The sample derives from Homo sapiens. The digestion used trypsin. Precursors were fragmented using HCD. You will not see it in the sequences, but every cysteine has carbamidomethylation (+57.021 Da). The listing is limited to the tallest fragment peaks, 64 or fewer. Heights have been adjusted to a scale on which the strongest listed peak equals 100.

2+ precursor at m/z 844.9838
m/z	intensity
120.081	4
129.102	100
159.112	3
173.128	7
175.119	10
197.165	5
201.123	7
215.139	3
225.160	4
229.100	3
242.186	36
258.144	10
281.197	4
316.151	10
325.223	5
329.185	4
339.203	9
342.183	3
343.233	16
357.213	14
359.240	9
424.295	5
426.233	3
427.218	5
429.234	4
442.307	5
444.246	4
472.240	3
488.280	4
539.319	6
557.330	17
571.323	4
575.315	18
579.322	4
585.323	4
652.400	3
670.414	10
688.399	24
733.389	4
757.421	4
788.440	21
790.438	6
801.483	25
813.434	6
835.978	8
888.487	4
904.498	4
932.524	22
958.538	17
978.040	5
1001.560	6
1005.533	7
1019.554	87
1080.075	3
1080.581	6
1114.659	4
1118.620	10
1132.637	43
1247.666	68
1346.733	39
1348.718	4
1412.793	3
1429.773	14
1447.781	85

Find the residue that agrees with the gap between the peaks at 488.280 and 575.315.
A gap of 87.035 fits serine (S), residue mass 87.032.

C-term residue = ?
Residue: arginine (R).

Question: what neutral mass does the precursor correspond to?
The m/z less the proton mass (1.00728), all multiplied by 2, is 1687.953 Da.

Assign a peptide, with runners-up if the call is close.
* IKTVDISMILSEAIR (prob. 99%)

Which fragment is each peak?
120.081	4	n/a
129.102	100	n/a
159.112	3	n/a
173.128	7	internal TV-28
175.119	10	y1
197.165	5	n/a
201.123	7	internal TV
215.139	3	n/a
225.160	4	b2-17
229.100	3	n/a
242.186	36	b2
258.144	10	n/a
281.197	4	n/a
316.151	10	internal TVD
325.223	5	b3-18
329.185	4	n/a
339.203	9	n/a
342.183	3	n/a
343.233	16	b3
357.213	14	n/a
359.240	9	y3
424.295	5	b4-18
426.233	3	n/a
427.218	5	n/a
429.234	4	internal TVDI
442.307	5	b4
444.246	4	internal KTVD
472.240	3	n/a
488.280	4	y4
539.319	6	b5-18
557.330	17	b5
571.323	4	n/a
575.315	18	y5
579.322	4	n/a
585.323	4	n/a
652.400	3	b6-18
670.414	10	b6
688.399	24	y6
733.389	4	n/a
757.421	4	n/a
788.440	21	y14(2+)
790.438	6	n/a
801.483	25	y7
813.434	6	n/a
835.978	8	p-18(2+)
888.487	4	b8
904.498	4	n/a
932.524	22	y8
958.538	17	n/a
978.040	5	n/a
1001.560	6	b9
1005.533	7	n/a
1019.554	87	y9
1080.075	3	n/a
1080.581	6	n/a
1114.659	4	b10
1118.620	10	n/a
1132.637	43	y10
1247.666	68	y11
1346.733	39	y12
1348.718	4	n/a
1412.793	3	n/a
1429.773	14	y13-18
1447.781	85	y13

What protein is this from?
Phosphoribosyl pyrophosphate synthase-associated protein 2 (PRPSAP2, O60256), residues 336 to 350.

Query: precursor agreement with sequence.
The theoretical m/z is 844.9844, which gives an error of -0.7 ppm.

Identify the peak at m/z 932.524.
m/z 932.524 is assigned as y8, that is, the last 8 residues (MILSEAIR), charge 1+.